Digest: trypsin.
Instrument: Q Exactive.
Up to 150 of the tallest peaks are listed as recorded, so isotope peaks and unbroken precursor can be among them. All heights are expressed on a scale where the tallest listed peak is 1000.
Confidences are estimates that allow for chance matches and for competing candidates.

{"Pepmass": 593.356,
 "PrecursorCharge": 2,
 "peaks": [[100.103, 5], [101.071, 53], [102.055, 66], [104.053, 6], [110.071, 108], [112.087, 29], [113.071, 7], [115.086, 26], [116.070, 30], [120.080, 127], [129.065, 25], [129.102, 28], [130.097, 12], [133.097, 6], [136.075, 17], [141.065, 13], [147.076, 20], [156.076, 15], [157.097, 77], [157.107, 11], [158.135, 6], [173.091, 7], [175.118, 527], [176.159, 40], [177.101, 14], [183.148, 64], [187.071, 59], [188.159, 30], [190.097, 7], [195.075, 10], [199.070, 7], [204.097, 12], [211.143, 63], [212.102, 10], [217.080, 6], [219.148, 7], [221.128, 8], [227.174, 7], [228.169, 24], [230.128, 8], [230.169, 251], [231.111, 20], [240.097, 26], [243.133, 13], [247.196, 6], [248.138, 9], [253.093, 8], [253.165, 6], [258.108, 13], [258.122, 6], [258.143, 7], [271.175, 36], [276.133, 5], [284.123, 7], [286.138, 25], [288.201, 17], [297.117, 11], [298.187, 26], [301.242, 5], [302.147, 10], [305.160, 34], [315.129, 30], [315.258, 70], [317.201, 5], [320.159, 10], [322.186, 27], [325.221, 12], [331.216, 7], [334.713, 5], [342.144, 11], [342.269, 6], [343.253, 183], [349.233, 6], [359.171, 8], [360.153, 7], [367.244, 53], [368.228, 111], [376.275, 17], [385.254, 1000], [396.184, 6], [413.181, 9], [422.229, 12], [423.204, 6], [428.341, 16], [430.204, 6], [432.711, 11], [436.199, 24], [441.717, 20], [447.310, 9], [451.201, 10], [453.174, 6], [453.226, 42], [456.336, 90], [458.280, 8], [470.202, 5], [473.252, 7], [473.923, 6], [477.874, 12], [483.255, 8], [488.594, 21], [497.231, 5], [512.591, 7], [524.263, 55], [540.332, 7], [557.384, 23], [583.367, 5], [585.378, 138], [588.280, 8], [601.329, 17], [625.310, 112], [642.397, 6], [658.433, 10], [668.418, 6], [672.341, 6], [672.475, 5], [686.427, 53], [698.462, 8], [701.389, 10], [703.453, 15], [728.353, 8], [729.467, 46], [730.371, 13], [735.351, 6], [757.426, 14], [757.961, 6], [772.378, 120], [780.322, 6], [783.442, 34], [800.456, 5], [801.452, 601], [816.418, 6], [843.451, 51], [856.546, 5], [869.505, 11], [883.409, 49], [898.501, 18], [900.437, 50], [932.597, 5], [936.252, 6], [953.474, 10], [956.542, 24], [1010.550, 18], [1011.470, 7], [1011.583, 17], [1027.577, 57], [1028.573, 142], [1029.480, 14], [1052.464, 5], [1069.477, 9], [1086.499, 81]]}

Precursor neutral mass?
Computed: 1184.697 Da. Method: (m/z − 1.00728) × 2.

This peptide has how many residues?
The peptide is 8 residues long.

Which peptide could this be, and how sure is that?
[TMT6plex]-LLETDPLR, confident, 99%

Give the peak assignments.
* 175.118 = y1
* 288.201 = y2
* 385.254 = y3
* 601.329 = y5
* 730.371 = y6
* 843.451 = y7
* 422.229 = y7(2+)
* 343.253 = b1
* 456.336 = b2
* 585.378 = b3
* 686.427 = b4
* 801.452 = b5
* 898.501 = b6
* 1011.583 = b7
* 157.107 = y1-H2O
* 271.175 = y2-NH3
* 367.244 = y3-H2O
* 368.228 = y3-NH3
* 483.255 = y4-NH3
* 668.418 = b4-H2O
* 783.442 = b5-H2O
* 315.258 = a1
* 428.341 = a2
* 557.384 = a3
* 658.433 = a4
* 183.148 = int PL-CO
* 199.070 = int TD-H2O
* 211.143 = int PL
* 217.080 = int TD
* 243.133 = int LE
* 102.055 = imm. E
* 112.087 = imm. R-NH3
* 230.169 = cleaved tag

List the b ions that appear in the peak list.
b1, b2, b3, b4, b5, b6 and b7.